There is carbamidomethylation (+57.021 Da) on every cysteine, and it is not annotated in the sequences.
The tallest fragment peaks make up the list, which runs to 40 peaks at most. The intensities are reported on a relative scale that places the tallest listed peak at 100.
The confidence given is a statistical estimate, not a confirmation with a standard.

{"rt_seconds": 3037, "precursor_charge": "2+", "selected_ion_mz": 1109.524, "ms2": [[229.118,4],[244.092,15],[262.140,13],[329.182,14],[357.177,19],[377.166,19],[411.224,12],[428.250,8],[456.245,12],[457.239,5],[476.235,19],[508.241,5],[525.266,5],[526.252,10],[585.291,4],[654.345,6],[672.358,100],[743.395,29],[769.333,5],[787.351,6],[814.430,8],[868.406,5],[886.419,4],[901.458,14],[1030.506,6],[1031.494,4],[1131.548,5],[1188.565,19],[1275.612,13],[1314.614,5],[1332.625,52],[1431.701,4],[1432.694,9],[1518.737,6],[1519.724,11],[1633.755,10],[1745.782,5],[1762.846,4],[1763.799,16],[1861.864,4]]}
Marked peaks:
262.14	y2 +DK
377.17	y3 +D
476.24	y4 +V
672.36	y6 +PV
743.40	y7 +A
814.43	y8 +A
901.46	y9 +S
1030.51	y10 +E
1131.55	y11 +T
1188.57	y12 +G
1275.61	y13 +S
1332.63	y14 +G
1431.70	y15 +V
1518.74	y16 +S
1633.76	y17 +D
1861.86	y19 +VE
244.09	b3 +GAD
357.18	b4 +L
456.25	b5 +V
585.29	b6 +E
787.35	b8 +DS
886.42	b9 +V
654.35	y6-H2O
1314.61	y14-H2O
1745.78	y18-NH3
769.33	b8-H2O
868.41	b9-H2O
329.18	a4
428.25	a5
229.12	int DL
411.22	int PVVD
526.25	int PVVDD
Rank 1: GADLVEDSVGSGTESAAPVVDDK, very strong
Source protein: lytic cellulose monooxygenase (C4-dehydrogenating) (SMACR_01808, A0A8S9A2X0)
Order not fixed by the main ion series: G1-D3, P18-V19, D22-K23

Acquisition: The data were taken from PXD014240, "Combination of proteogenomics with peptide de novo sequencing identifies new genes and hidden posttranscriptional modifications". Source species: Sordaria macrospora. The sample: strain: R19027 (wild type); genotype: wild type; genome: PRJNA391581; material: mycelium; time: 7 days; medium: BMM liquid medium; method: trypsin digestion, pH 8. For digestion, trypsin was used.